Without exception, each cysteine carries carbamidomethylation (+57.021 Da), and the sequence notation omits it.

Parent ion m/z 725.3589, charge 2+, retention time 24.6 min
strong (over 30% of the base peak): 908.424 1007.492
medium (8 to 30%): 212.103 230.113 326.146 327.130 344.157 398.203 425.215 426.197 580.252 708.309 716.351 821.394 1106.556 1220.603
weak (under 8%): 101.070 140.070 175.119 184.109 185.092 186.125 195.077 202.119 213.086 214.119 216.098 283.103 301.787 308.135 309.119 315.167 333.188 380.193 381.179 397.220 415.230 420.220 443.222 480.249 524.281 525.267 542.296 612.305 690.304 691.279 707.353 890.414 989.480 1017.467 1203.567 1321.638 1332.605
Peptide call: QTNVVSLQCSGTR [99%]
Modifications: only the fixed ones; Error: -0.6 ppm; Matched intensity: 86%; Bond coverage: 11 of 12; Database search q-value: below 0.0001; Species: Sordaria macrospora; Precursor neutral mass: 1448.703 Da; Order not fixed by the main ion series: G11-T12
Peak identities: 175.119 y1, 333.188 y3, 420.220 y4, 580.252 y5, 708.309 y6, 821.394 y7, 908.424 y8, 1007.492 y9, 1106.556 y10, 1220.603 y11, 1321.638 y12, 230.113 b2, 344.157 b3, 443.222 b4, 542.296 b5, 690.304 y6-H2O, 691.279 y6-NH3, 890.414 y8-H2O, 989.480 y9-H2O, 1203.567 y11-NH3, 212.103 b2-H2O, 213.086 b2-NH3, 326.146 b3-H2O, 327.130 b3-NH3, 425.215 b4-H2O, 426.197 b4-NH3, 524.281 b5-H2O, 525.267 b5-NH3, 612.305 b6-NH3, 101.070 a1, 202.119 a2, 415.230 a4, 716.351 parent-H2O^2+, 186.125 int(NV-CO), 214.119 int(NV), 216.098 int(TN), 315.167 int(TNV)

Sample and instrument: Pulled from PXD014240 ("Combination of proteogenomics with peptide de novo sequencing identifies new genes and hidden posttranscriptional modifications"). The sample is from Sordaria macrospora. Recorded for this sample: strain: R19027 (wild type); genotype: wild type; genome: PRJNA391581; material: mycelium; time: 7 days; medium: BMM liquid medium; method: trypsin digestion, pH 8. The digesting enzyme was trypsin.